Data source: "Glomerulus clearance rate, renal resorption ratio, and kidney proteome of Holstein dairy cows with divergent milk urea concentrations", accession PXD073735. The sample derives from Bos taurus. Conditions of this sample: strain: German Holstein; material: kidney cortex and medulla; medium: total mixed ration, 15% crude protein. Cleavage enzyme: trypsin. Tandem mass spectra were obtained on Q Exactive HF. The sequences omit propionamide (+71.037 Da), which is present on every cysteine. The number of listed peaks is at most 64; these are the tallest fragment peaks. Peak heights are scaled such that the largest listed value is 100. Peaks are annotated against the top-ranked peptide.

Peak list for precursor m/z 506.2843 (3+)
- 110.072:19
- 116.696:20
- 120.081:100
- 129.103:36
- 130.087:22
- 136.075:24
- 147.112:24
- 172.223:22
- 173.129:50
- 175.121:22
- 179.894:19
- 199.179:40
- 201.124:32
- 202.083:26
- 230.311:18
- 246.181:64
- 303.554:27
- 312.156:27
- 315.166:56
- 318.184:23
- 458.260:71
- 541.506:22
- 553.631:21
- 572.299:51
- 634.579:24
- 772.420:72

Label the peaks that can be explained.
120.08 is imm F, 129.10 is y1-H2O, 130.09 is y1-NH3, 147.11 is y1, 173.13 is internal-SI-CO, 201.12 is internal-SI, 202.08 is b2, 246.18 is y2, 312.16 is internal-PDV, 315.17 is b3, 318.18 is internal-IFG, 458.26 is y4, 572.30 is y5, 772.42 is y7

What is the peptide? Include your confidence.
NSIIFGISLNPDVK, firm

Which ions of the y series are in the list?
y1, y2, y4, y5 and y7.

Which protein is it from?
Low-density lipoprotein receptor-related protein 2 (LRP2, F1N6H1), residues 1750 to 1763.

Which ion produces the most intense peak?
The peak at m/z 120.081 comes from imm F, that is, the immonium ion of phenylalanine.